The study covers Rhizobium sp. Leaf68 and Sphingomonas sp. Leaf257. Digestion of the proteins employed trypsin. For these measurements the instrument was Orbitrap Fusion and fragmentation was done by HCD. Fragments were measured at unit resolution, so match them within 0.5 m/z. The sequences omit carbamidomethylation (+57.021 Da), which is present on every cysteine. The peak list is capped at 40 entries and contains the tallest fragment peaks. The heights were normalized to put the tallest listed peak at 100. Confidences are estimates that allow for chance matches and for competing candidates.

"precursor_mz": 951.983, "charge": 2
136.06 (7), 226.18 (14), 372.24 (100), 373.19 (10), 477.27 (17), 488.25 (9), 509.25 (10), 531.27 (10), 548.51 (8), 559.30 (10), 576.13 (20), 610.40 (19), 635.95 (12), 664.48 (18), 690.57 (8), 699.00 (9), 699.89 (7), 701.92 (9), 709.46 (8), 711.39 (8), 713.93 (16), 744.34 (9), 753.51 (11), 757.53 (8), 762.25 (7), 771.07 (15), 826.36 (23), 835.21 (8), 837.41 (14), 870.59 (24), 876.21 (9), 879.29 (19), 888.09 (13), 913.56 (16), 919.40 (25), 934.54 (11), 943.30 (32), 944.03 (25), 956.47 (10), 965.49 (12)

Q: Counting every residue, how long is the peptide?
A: 19 residues long.

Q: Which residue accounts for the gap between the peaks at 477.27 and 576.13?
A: The interval measures 98.86 and matches valine (V), residue mass 99.07.

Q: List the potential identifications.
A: {"YAQNVGPAHQGAVTHPGAK": "99%"}

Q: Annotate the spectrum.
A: 372.24 y(4), 509.25 y(5), 610.40 y(6), 709.46 y(7), 837.41 y(9), 965.49 y(10), 635.95 y(13)++, 664.48 y(14)++, 713.93 y(15)++, 771.07 y(16)++, 835.21 y(17)++, 870.59 y(18)++, 477.27 b(4), 576.13 b(5), 559.30 b(5)-NH3, 757.53 b(15)-H2O++, 943.30 prec-H2O++, 373.19 y(4) iso1